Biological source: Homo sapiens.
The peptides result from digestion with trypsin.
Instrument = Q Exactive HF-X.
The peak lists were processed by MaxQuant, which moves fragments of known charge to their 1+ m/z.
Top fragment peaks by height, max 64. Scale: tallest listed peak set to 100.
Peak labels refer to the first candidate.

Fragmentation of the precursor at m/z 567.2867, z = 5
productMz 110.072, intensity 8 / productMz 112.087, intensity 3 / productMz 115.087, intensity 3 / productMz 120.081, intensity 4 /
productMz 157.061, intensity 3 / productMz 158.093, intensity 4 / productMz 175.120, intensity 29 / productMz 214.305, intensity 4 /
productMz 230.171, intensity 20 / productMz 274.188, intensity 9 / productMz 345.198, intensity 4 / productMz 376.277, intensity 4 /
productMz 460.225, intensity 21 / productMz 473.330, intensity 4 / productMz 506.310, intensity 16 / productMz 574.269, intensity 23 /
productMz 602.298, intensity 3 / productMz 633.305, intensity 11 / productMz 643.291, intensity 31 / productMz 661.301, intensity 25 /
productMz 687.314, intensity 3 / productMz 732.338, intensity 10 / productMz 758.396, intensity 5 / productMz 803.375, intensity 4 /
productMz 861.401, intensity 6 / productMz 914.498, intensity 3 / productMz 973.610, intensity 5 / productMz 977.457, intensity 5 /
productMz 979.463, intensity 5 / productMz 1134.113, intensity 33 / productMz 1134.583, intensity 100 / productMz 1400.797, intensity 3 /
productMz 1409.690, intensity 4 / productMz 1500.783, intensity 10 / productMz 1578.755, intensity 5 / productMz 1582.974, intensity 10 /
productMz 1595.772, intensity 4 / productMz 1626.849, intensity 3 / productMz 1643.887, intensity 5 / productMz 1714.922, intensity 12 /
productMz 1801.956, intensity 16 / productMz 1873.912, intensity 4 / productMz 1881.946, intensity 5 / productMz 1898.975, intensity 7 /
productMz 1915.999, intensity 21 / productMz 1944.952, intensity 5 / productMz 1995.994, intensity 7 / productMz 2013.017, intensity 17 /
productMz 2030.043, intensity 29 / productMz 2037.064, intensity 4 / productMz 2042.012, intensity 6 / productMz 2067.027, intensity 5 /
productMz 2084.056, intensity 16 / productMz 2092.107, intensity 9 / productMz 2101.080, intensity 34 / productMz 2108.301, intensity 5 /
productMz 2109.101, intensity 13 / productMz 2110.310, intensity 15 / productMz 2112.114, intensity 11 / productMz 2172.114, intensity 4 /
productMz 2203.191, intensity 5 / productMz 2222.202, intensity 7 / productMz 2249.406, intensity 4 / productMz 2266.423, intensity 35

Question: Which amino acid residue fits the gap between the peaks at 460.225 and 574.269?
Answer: It works out to 114.044, which fits asparagine (N) (residue mass 114.043).

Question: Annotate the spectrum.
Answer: y1 175.120, y4 506.310, y6 758.396, y7 914.498, y9 1400.797, y11 1643.887, y12 1714.922, y13 1801.956, y14 1915.999, y15 2030.043, y16 2101.080, y17 2172.114, b1 345.198, b2 460.225, b3 574.269, b4 661.301, b5 732.338, b6 803.375, y1-NH3 158.093, y11-NH3 1626.849, y14-NH3 1898.975, y15-NH3 2013.017, y16-NH3 2084.056, b4-H2O 643.291, a4 633.305, Imm-H 110.072, Imm-R-NH3 112.087, Imm-F 120.081, tag ion 230.171

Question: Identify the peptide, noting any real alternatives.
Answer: (tmt)-DDNSAANNSANEK(tmt)ERHDAIFR
Match confidence: 99%
Other possibilities: none close

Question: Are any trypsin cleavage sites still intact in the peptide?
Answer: Yes, 2; the enzyme did not cut after K13 and R15.

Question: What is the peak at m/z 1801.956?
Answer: m/z 1801.956 is labelled y13, which refers to the last 13 residues (SANEKERHDAIFR), charge 1+.

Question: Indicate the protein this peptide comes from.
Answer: Eukaryotic translation initiation factor 4 gamma 2 (EIF4G2, P78344), residues 59 to 79.